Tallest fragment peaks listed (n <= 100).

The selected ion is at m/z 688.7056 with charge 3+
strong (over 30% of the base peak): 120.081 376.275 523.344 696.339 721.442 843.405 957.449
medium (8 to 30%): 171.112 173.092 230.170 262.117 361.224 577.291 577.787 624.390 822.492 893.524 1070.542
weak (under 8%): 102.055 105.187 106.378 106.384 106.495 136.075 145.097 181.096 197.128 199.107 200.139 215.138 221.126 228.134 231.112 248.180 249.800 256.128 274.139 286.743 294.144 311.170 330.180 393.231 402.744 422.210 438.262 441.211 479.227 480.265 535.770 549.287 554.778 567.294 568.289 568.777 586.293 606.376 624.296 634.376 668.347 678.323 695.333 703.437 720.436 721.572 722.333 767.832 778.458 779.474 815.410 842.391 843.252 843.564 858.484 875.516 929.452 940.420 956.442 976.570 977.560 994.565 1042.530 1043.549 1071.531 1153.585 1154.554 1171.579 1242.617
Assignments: 376.275 y1 +K[+229.1629], 523.344 y2 +F, 624.390 y3 +T, 721.442 y4 +P, 361.224 y4++, 822.492 y5 +T, 893.524 y6 +A, 393.231 b1 +[+229.1629]-Y, 480.265 b2 +S, 567.294 b3 +S, 696.339 b4 +E, 843.405 b5 +F, 957.449 b6 +N, 1070.542 b7 +I, 1171.579 b8 +T, 1242.617 b9 +A, 606.376 y3-H2O, 703.437 y4-H2O, 402.744 y5-H2O++, 875.516 y6-H2O, 438.262 y6-H2O++, 976.570 y7-H2O, 549.287 b3-H2O, 678.323 b4-H2O, 940.420 b6-NH3, 1154.554 b8-NH3, 668.347 a4, 815.410 a5, 929.452 a6, 145.097 internal TA-CO, 171.112 internal TP-CO, 173.092 internal TA, 181.096 internal TP-H2O, 197.128 internal IT-H2O, 199.107 internal TP, 200.139 internal NI-CO, 215.138 internal IT, 228.134 internal NI, 256.128 internal TAT-H2O, 262.117 internal FN, 274.139 internal TAT, 102.055 immonium E, 120.081 immonium F, 136.075 immonium Y, 230.170 tag ion
Best candidate: [+229.1629]-YSSEFNITATPTFK[+229.1629] - secure
Modified residues: a TMT 6/10/11-plex tag on the N-terminus and a TMT 6/10/11-plex tag on K14
Formula: C90[13C]8H148N18[15N]2O28
Calculated mass: 2063.0981 Da
Error: -1.5 ppm
Bond coverage: 13 of 13
Protein match: Protein-disulfide isomerase (D0Y83_13485, A0A5P6NDY9)
Precursor neutral mass: 2063.095 Da

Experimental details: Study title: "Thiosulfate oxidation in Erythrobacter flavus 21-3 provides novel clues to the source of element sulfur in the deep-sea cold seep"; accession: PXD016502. Biological source: Qipengyuania flava. Enzyme used for proteolysis: trypsin. Precursors were fragmented using HCD; instrument: Q Exactive Plus.